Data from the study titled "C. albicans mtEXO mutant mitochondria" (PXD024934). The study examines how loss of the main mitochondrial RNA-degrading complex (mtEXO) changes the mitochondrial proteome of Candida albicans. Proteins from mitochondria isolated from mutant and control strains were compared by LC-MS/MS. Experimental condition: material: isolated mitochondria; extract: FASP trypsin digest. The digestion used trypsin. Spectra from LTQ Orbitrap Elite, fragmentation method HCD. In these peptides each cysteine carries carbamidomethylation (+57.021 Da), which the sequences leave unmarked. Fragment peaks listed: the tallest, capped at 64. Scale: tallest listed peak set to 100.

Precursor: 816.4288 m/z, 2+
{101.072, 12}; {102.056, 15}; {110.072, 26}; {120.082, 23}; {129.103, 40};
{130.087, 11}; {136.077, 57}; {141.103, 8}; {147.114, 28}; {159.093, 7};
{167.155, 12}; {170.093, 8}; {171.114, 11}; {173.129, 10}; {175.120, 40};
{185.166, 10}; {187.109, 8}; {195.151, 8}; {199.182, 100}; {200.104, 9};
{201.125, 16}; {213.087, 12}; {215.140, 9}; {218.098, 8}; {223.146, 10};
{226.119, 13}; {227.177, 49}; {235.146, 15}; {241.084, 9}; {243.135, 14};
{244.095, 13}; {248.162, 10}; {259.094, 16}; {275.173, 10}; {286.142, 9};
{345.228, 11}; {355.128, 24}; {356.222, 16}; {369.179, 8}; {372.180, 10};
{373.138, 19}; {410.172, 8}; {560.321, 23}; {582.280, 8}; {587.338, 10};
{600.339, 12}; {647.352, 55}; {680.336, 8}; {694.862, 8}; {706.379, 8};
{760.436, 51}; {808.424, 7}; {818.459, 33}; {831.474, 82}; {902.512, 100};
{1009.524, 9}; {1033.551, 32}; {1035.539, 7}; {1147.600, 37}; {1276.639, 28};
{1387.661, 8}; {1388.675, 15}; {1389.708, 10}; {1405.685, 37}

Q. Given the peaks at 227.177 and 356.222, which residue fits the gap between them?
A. The gap amounts to 129.045; the matching residue is glutamate (E) at residue mass 129.043.

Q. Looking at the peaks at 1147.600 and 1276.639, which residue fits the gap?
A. The gap equals 129.039 and corresponds to glutamate (E), which has a residue mass of 129.043.

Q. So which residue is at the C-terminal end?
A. Arginine (R).

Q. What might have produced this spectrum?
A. LIEENMAALSSQGLR
Probability: 99%

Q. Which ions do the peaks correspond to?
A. 101.072 immonium Q, 102.056 immonium E, 171.114 GL internal, 173.129 LS-CO internal, 175.120 y1, 199.182 a2, 201.125 LS internal, 215.140 IE-CO internal, 227.177 b2, 241.084 EE-H2O internal, 243.135 IE internal, 244.095 EN internal, 259.094 EE internal, 345.228 y3, 355.128 EEN-H2O internal, 356.222 b3, 372.180 IEE internal, 373.138 EEN internal, 560.321 y5, 582.280 b5-NH3, 647.352 y6, 760.436 y7, 831.474 y8, 902.512 y9, 1033.551 y10, 1147.600 y11, 1276.639 y12, 1387.661 y13-H2O, 1405.685 y13

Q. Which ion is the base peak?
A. The ion at m/z 199.182 is a2, corresponding to the first 2 residues (LI), charge 1+, minus CO.

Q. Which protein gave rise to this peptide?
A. P-type Na(+) transporter (ENA2, Q5ABA1), residues 596 to 610.

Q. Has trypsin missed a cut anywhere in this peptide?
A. None were missed.